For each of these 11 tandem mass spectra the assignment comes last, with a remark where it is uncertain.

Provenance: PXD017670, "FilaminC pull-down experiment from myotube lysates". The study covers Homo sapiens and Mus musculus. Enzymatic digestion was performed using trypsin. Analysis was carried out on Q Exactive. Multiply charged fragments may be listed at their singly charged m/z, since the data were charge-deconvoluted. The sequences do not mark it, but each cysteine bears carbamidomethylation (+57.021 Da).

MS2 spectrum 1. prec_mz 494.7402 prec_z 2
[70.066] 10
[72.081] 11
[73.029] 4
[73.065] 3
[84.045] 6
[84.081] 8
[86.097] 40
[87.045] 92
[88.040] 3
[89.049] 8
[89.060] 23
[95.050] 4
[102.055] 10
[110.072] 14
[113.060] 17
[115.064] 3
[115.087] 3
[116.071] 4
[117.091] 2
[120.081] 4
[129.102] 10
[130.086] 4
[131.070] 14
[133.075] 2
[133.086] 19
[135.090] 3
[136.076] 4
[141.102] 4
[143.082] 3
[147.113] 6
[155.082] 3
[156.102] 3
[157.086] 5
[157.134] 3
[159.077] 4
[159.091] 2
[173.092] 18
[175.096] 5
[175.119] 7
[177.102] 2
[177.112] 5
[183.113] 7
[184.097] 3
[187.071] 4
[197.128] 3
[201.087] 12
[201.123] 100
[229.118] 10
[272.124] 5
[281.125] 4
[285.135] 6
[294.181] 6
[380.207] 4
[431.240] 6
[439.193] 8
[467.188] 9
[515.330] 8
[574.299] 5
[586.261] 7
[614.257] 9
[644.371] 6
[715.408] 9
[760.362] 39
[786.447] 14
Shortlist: {"DLGEE(+14.02)HFK": 0.70}
Neutral mass: 987.466 Da
Fragment ions: 147.11 = y1 | 294.18 = y2 | 431.24 = y3 | 574.30 = y4 | 760.36 = y6 | 229.12 = b2 | 129.10 = y1-18 | 130.09 = y1-17 | 88.04 = a1 | 201.12 = a2 | 467.19 = int(GEE(+14.02)H) | 84.05 = immonium E-18 | 84.08 = immonium K-17 | 86.10 = immonium L/I | 102.06 = immonium E | 110.07 = immonium H | 120.08 = immonium F

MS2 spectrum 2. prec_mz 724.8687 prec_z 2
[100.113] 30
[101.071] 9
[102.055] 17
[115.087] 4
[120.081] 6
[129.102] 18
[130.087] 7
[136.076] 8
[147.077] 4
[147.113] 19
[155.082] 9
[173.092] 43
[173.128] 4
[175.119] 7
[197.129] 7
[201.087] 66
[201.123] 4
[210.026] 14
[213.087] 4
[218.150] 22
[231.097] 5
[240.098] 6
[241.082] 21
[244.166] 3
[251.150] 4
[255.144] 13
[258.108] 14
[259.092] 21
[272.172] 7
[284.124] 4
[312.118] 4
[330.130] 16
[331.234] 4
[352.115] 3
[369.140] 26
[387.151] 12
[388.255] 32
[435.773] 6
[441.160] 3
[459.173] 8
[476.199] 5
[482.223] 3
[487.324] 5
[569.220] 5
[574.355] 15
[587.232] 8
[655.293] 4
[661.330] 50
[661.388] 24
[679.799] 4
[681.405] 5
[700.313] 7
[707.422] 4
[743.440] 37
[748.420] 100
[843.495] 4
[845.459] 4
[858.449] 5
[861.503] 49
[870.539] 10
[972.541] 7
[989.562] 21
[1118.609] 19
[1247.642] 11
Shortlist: {"AEEEQLSSSVGLAK selected as M+1": 0.99}
Intensity explained: 71% | Bonds covered: 12 of 13 | Neutral mass: 1447.723 Da (M+1 peak)
Fragment ions: 147.11 = y1 | 218.15 = y2 | 331.23 = y3 | 388.26 = y4 | 487.32 = y5 | 574.36 = y6 | 661.39 = y7 | 748.42 = y8 | 861.50 = y9 | 989.56 = y10 | 1118.61 = y11 | 1247.64 = y12 | 201.09 = b2 | 330.13 = b3 | 459.17 = b4 | 587.23 = b5 | 700.31 = b6 | 129.10 = y1-18 | 130.09 = y1-17 | 201.12 = y2-17 | 843.50 = y9-18 | 972.54 = y10-17 | 312.12 = b3-18 | 441.16 = b4-18 | 569.22 = b5-18 | 173.09 = a2 | 231.10 = int(EE-28) | 240.10 = int(EQ-18) | 241.08 = int(EE-18) | 258.11 = int(EQ) | 259.09 = int(EE) | 369.14 = int(EEQ-18) | 387.15 = int(EEQ) | 101.07 = immonium Q | 102.06 = immonium E

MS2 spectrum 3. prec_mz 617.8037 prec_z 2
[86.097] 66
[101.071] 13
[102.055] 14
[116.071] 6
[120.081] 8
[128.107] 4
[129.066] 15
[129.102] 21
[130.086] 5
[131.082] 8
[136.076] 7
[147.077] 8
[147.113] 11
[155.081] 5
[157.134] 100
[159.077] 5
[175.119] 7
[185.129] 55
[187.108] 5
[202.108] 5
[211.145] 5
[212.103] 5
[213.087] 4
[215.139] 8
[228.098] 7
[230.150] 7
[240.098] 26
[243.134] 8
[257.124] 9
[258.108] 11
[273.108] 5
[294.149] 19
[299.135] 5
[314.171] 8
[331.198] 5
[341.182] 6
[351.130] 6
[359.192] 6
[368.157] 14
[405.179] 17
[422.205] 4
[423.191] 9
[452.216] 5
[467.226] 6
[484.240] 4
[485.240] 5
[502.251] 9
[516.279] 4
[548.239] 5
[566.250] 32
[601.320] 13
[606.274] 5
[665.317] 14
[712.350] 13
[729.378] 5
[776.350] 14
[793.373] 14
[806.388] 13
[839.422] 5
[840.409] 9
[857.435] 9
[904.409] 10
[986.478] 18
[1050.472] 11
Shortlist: {"ALEQQVE(+14.02)EM(+15.99)K": 0.90}
Intensity explained: 73% | Bonds covered: 8 of 9 | Neutral mass: 1233.593 Da
Fragment ions: 147.11 = y1 | 294.15 = y2 | 423.19 = y3 | 566.25 = y4 | 665.32 = y5 | 793.37 = y6 | 1050.47 = y8 | 185.13 = b2 | 314.17 = b3 | 129.10 = y1-18 | 130.09 = y1-17 | 230.15 = y2-64 | 359.19 = y3-64 | 405.18 = y3-18 | 502.25 = y4-64 | 548.24 = y4-18 | 601.32 = y5-64 | 729.38 = y6-64 | 776.35 = y6-17 | 857.44 = y7-64 | 904.41 = y7-17 | 452.22 = y7-18^2 | 986.48 = y8-64 | 157.13 = a2 | 215.14 = int(LE-28) | 240.10 = int(EQ-18) | 243.13 = int(LE) | 257.12 = int(QQ) | 258.11 = int(EQ) | 273.11 = int(E(+14.02)E) | 86.10 = immonium L/I | 101.07 = immonium Q | 102.06 = immonium E

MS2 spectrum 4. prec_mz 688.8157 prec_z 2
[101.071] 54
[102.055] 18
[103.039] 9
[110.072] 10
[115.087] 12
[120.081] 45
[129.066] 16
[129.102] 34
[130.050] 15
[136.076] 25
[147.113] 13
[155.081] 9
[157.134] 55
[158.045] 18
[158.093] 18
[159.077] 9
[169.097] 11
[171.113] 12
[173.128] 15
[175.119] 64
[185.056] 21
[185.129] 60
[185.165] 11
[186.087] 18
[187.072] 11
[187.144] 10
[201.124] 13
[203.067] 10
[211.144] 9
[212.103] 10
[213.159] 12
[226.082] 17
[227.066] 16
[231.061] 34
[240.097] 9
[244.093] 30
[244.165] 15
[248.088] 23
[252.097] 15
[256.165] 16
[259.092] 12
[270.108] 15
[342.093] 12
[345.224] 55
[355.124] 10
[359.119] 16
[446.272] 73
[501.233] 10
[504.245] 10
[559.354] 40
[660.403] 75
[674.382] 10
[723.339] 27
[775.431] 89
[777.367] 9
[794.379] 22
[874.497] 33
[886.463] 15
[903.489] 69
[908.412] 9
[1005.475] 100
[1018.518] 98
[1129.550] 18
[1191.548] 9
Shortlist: {"N(+0.98)DQDQDTITGLR": 0.95}
Intensity explained: 48% | Bonds covered: 9 of 11 | Neutral mass: 1375.617 Da
Fragment ions: 175.12 = y1 | 345.22 = y3 | 446.27 = y4 | 559.35 = y5 | 660.40 = y6 | 775.43 = y7 | 903.49 = y8 | 1018.52 = y9 | 231.06 = b2 | 359.12 = b3 | 158.09 = y1-17 | 886.46 = y8-17 | 1129.55 = y10-17 | 342.09 = b3-17 | 203.07 = a2 | 159.08 = int(TG) | 171.11 = int(GL) | 244.09 = int(DQ) | 101.07 = immonium Q

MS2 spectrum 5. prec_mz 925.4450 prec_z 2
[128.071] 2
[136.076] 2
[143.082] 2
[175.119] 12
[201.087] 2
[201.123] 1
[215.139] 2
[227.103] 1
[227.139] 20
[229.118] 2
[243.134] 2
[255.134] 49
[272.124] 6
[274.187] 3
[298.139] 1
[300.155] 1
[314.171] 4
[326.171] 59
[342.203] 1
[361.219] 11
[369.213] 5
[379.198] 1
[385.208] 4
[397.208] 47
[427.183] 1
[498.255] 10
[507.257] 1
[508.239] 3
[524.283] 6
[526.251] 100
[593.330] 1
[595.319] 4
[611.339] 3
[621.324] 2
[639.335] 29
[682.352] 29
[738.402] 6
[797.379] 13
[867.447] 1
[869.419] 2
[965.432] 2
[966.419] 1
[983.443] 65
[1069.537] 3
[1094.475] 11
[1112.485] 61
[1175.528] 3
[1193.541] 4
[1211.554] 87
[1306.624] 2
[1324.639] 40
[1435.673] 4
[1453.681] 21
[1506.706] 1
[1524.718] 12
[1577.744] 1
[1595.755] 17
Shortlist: {"(+26.02)-VEAAEIVEGEDSAYSVR": 0.85}
Intensity explained: 98% | Bonds covered: 14 of 16 | Neutral mass: 1848.875 Da
Fragment ions: 175.12 = y1 | 274.19 = y2 | 361.22 = y3 | 524.28 = y4 | 595.32 = y5 | 682.35 = y6 | 797.38 = y7 | 983.44 = y9 | 1112.49 = y10 | 1211.55 = y11 | 1324.64 = y12 | 1453.68 = y13 | 1524.72 = y14 | 1595.76 = y15 | 255.13 = b2 | 326.17 = b3 | 397.21 = b4 | 526.25 = b5 | 639.34 = b6 | 738.40 = b7 | 867.45 = b8 | 507.26 = y4-17 | 965.43 = y9-18 | 966.42 = y9-17 | 1094.48 = y10-18 | 1193.54 = y11-18 | 1306.62 = y12-18 | 1435.67 = y13-18 | 1506.71 = y14-18 | 1577.74 = y15-18 | 379.20 = b4-18 | 508.24 = b5-18 | 621.32 = b6-18 | 227.14 = a2 | 369.21 = a4 | 498.26 = a5 | 611.34 = a6 | 143.08 = int(AA) | 201.09 = int(EA) | 201.12 = int(VE-28) | 215.14 = int(EI-28) | 229.12 = int(VE) | 243.13 = int(EI) | 272.12 = int(EAA) | 314.17 = int(AEI) | 342.20 = int(EIV) | 385.21 = int(AAEI) | 136.08 = immonium Y

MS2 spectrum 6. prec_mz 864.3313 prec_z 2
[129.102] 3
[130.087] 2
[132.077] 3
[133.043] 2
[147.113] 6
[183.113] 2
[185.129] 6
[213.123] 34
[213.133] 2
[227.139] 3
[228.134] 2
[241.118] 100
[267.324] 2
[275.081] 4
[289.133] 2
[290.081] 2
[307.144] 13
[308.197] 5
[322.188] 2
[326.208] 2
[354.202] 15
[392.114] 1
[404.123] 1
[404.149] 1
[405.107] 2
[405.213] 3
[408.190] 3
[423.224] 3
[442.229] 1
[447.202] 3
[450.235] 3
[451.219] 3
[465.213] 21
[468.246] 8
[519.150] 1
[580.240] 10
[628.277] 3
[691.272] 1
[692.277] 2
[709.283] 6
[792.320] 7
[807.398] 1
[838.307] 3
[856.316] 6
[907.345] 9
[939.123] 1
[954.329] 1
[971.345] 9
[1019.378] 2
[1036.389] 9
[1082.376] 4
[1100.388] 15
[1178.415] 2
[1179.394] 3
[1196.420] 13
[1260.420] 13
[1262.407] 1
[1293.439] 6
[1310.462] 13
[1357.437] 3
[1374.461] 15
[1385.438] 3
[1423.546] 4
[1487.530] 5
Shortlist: {"(+26.02)-VDINCEDM(+15.99)EDGTCK": 0.75}
Neutral mass: 1726.648 Da
Fragment ions: 147.11 = y1 | 307.14 = y2 | 408.19 = y3 | 465.21 = y4 | 580.24 = y5 | 709.28 = y6 | 856.32 = y7 | 971.35 = y8 | 1100.39 = y9 | 1260.42 = y10 | 1374.46 = y11 | 241.12 = b2 | 354.20 = b3 | 468.25 = b4 | 628.28 = b5 | 1019.38 = b8 | 129.10 = y1-18 | 130.09 = y1-17 | 289.13 = y2-18 | 447.20 = y4-18 | 691.27 = y6-18 | 792.32 = y7-64 | 838.31 = y7-18 | 907.35 = y8-64 | 1036.39 = y9-64 | 1082.38 = y9-18 | 1196.42 = y10-64 | 1310.46 = y11-64 | 1357.44 = y11-17 | 1423.55 = y12-64 | 450.24 = b4-18 | 451.22 = b4-17 | 213.12 = a2 | 326.21 = a3 | 228.13 = int(IN) | 275.08 = int(NC) | 290.08 = int(CE) | 392.11 = int(EDM(+15.99)) | 404.12 = int(NCE) | 405.11 = int(CED) | 519.15 = int(NCED) | 133.04 = immonium C(cam)

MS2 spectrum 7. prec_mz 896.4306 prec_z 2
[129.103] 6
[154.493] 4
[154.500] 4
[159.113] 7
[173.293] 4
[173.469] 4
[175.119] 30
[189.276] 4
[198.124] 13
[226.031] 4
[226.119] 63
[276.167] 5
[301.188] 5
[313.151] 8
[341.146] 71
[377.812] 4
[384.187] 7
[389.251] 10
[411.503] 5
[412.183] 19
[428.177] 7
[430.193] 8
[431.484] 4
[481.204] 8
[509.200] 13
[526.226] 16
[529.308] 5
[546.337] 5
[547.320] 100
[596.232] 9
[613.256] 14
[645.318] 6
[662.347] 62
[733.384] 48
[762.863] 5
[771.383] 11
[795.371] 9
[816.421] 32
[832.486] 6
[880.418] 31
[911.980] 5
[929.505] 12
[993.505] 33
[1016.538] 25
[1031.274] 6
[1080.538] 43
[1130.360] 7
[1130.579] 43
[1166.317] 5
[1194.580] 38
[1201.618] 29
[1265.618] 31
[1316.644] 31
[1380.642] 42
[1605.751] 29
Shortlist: {"VSPQDANSLM(+15.99)AN(+0.98)GTLTR": 0.99}
Intensity explained: 86% | Bonds covered: 13 of 16 | Neutral mass: 1790.847 Da
Fragment ions: 175.12 = y1 | 276.17 = y2 | 389.25 = y3 | 547.32 = y5 | 662.35 = y6 | 733.38 = y7 | 880.42 = y8 | 993.51 = y9 | 1080.54 = y10 | 1194.58 = y11 | 1265.62 = y12 | 1380.64 = y13 | 1605.75 = y15 | 529.31 = y5-18 | 645.32 = y6-17 | 816.42 = y8-64 | 929.51 = y9-64 | 1016.54 = y10-64 | 1130.58 = y11-64 | 1201.62 = y12-64 | 1316.64 = y13-64 | 159.11 = a2 | 198.12 = int(PQ-28) | 226.12 = int(PQ) | 313.15 = int(SPQ) | 341.15 = int(PQD) | 412.18 = int(PQDA) | 428.18 = int(SPQD) | 526.23 = int(PQDAN) | 613.26 = int(PQDANS)

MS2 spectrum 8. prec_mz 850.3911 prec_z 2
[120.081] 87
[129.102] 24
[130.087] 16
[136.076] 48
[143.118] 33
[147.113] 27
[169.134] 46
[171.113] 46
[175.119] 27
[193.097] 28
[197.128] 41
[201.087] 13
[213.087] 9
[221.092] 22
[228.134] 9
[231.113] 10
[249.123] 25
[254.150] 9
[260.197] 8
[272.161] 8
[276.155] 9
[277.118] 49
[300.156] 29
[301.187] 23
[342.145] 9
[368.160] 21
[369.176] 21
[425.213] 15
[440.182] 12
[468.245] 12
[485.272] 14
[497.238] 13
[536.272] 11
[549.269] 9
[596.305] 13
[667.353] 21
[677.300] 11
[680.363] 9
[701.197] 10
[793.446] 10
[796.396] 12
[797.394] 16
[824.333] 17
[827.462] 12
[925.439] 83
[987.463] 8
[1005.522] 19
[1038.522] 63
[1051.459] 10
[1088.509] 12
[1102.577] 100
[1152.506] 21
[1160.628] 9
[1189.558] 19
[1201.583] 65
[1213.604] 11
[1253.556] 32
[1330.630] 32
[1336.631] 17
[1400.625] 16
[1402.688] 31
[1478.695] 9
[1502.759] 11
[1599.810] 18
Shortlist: {"VAEFTTNLM(+15.99)EE(+14.02)EEK": 0.25, "VAEFTTNLM(+15.99)E(+14.02)EEEK": 0.25, "VAEFTTNLM(+15.99)EEE(+14.02)EK": 0.25, "VAEFTTNLM(+15.99)EEEE(+14.02)K": 0.20}
Neutral mass: 1698.768 Da
Fragment ions (first sequence): 147.11 = y1 | 276.16 = y2 | 677.30 = y5 | 824.33 = y6 | 1051.46 = y8 | 1253.56 = y10 | 1400.63 = y11 | 171.11 = b2 | 300.16 = b3 | 129.10 = y1-18 | 130.09 = y1-17 | 987.46 = y8-64 | 1088.51 = y9-64 | 1189.56 = y10-64 | 1336.63 = y11-64 | 143.12 = a2 | 272.16 = a3 | 120.08 = immonium F

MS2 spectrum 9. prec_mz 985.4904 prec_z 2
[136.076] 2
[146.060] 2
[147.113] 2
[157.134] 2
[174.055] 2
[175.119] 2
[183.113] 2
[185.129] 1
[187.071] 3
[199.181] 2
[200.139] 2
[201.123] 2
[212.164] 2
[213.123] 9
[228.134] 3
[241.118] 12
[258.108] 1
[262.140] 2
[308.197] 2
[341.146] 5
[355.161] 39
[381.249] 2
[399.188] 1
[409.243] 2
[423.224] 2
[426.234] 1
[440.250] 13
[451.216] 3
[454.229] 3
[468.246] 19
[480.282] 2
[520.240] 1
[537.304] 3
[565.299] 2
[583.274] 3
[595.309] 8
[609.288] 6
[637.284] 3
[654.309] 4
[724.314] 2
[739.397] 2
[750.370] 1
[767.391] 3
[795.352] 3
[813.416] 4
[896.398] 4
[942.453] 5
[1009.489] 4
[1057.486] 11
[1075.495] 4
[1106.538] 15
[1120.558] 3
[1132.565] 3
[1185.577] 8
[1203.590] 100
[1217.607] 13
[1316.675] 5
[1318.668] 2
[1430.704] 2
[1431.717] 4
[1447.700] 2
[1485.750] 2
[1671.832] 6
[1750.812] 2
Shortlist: {"DAIPE(+14.02)NLPPLTADFAEDK": 0.85}
Intensity explained: 70% | Bonds covered: 12 of 17 | Neutral mass: 1968.966 Da
Fragment ions: 147.11 = y1 | 262.14 = y2 | 609.29 = y5 | 724.31 = y6 | 795.35 = y7 | 896.40 = y8 | 1009.49 = y9 | 1106.54 = y10 | 1203.59 = y11 | 1316.68 = y12 | 1430.70 = y13 | 187.07 = b2 | 654.31 = b6 | 767.39 = b7 | 1185.58 = y11-18 | 637.28 = b6-17 | 750.37 = b7-17 | 739.40 = a7 | 157.13 = int(AI-28) | 185.13 = int(AI) | 200.14 = int(NL-28) | 213.12 = int(PE(+14.02)-28) | 228.13 = int(NL) | 241.12 = int(PE(+14.02)) | 258.11 = int(E(+14.02)N) | 308.20 = int(LPP) | 355.16 = int(PE(+14.02)N) | 409.24 = int(PPLT) | 468.25 = int(IPE(+14.02)N) | 480.28 = int(PPLTA) | 565.30 = int(PE(+14.02)NLP) | 595.31 = int(PPLTAD)

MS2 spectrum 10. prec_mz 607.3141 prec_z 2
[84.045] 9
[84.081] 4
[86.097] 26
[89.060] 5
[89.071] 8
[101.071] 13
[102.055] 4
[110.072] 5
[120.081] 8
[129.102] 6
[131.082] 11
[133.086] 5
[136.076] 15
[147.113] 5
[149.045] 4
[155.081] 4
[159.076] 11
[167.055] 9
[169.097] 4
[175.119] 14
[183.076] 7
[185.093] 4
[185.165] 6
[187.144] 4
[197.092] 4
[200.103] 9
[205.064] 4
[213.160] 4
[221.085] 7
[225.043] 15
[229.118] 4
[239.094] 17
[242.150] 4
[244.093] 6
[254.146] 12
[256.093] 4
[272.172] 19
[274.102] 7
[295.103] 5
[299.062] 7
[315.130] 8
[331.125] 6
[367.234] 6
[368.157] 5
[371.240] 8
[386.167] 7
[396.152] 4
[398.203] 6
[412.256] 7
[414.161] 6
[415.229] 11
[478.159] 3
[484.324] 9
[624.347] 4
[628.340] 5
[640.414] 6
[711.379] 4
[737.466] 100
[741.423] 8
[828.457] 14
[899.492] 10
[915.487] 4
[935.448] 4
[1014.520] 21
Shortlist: {"AQDASLNVPE(+14.02)R": 0.90}
Intensity explained: 31% | Bonds covered: 7 of 10 | Neutral mass: 1212.614 Da
Fragment ions: 175.12 = y1 | 415.23 = y3 | 628.34 = y5 | 741.42 = y6 | 828.46 = y7 | 899.49 = y8 | 1014.52 = y9 | 200.10 = b2 | 315.13 = b3 | 386.17 = b4 | 398.20 = y3-17 | 183.08 = b2-17 | 368.16 = b4-18 | 256.09 = int(DAS-18) | 274.10 = int(DAS) | 84.05 = immonium Q-17 | 86.10 = immonium L/I | 101.07 = immonium Q

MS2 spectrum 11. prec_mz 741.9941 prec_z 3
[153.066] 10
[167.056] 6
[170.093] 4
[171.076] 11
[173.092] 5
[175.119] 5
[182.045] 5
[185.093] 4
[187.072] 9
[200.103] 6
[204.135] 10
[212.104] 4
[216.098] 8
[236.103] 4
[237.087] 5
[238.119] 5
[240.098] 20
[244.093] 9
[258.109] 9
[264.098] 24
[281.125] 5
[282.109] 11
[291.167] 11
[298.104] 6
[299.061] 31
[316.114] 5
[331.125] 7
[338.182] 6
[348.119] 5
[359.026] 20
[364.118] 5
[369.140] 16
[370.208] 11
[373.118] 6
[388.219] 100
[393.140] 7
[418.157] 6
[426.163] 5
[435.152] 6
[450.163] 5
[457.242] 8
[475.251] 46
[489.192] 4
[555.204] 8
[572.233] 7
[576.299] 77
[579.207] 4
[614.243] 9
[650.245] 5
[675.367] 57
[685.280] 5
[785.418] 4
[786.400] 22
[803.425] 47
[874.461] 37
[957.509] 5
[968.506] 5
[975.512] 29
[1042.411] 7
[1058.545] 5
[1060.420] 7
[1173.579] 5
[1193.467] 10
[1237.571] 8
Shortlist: {"(+42.01)-QQEGEASSQDM(+15.99)TAQVTSPSGK": 0.35}
Neutral mass: 2222.960 Da
Fragment ions: 204.14 = y2 | 291.17 = y3 | 388.22 = y4 | 475.25 = y5 | 576.30 = y6 | 675.37 = y7 | 803.43 = y8 | 874.46 = y9 | 975.51 = y10 | 1237.57 = y12 | 171.08 = b1 | 614.24 = b5 | 685.28 = b6 | 370.21 = y4-18 | 457.24 = y5-18 | 785.42 = y8-18 | 786.40 = y8-17 | 957.51 = y10-18 | 1058.55 = y11-64 | 1173.58 = y12-64 | 281.13 = b2-18 | 282.11 = b2-17 | 173.09 = int(TA) | 185.09 = int(SP) | 187.07 = int(EG) | 200.10 = int(AQ) | 216.10 = int(SQ) | 240.10 = int(QE-18) | 244.09 = int(QD) | 258.11 = int(QE) | 298.10 = int(EGE-18) | 316.11 = int(EGE) | 331.13 = int(SQD) | 364.12 = int(DM(+15.99)T) | 418.16 = int(SSQD) | 435.15 = int(DM(+15.99)TA)